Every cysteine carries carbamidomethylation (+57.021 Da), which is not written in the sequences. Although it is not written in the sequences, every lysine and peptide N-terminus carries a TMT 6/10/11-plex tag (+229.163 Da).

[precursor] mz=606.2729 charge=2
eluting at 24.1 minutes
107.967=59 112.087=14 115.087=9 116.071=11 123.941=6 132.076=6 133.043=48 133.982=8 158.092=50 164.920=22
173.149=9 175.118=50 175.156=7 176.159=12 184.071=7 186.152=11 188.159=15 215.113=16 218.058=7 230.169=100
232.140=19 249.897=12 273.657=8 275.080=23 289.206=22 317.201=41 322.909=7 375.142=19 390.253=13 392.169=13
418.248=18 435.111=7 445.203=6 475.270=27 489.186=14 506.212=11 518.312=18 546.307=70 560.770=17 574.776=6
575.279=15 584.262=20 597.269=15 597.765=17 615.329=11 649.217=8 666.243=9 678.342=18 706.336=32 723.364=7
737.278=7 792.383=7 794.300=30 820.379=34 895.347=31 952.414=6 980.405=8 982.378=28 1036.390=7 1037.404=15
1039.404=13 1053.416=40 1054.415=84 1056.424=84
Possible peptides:
* STGACNCGR (0.99)
Chemical formula: C42[13C]4H79N16[15N]O17S2 | Monoisotopic mass: 1210.5386 Da | Cleavages seen: 8 of 8 | Protein: Nonsense-mediated mRNA decay factor SMG8 (Smg8, Q8VE18) | Species: Mus musculus | Precursor neutral mass: 1210.531 Da
Interpreted peaks: 230.169 tag ion, 546.307 b4, 175.118 y1, 158.092 y1-NH3, 133.043 imm(C(cam)), 317.201 b1, 820.379 b6, 706.336 b5, 895.347 y8, 794.300 y7, 475.270 b3, 275.080 internal-CN, 289.206 a1, 232.140 y2, 375.142 y3-NH3, 678.342 a5, 518.312 a4, 418.248 b2, 597.765 prec-NH3 2+, 215.113 y2-NH3, 597.269 prec-H2O 2+, 112.087 imm(R-NH3), 489.186 y4-NH3, 392.169 y3, 390.253 a2, 506.212 y4, 666.243 y5, 649.217 y5-NH3, 980.405 b7, 435.111 internal-CNC, 792.383 a6, 218.058 internal-CG, 737.278 y6, 952.414 a7

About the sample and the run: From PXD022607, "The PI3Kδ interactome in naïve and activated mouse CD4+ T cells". Sample origin: Mus musculus. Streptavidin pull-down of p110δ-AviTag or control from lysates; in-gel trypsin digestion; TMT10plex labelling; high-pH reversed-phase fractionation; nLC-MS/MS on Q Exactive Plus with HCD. Proteolysis: trypsin. For these measurements the instrument was Q Exactive Plus and fragmentation was done by HCD.